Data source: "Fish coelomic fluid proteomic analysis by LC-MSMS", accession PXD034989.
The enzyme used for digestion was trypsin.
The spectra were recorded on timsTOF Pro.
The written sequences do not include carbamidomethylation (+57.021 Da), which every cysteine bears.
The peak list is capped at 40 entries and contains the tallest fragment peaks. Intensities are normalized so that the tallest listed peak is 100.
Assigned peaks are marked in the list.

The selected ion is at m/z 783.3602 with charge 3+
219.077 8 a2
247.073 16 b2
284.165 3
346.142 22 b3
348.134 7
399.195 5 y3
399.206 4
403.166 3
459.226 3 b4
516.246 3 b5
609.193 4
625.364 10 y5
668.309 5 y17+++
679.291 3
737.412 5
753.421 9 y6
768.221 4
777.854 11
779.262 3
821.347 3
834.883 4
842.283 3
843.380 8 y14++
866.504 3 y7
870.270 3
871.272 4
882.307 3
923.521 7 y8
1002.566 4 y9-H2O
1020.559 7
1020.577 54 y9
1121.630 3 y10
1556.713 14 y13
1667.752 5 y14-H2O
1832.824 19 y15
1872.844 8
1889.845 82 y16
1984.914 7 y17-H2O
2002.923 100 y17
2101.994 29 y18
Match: DMVIGFECDCTPGLQLIDHK (99%)
Chemical formula: C100H158N26O33S3
Matched intensity: 84%
Bonds covered: 13 of 19
From protein: Very low density lipoprotein receptor (vldlr, A0A8D0AQF4)
Residues whose order the peaks leave open: D1-M2, C8-C10, D18-K20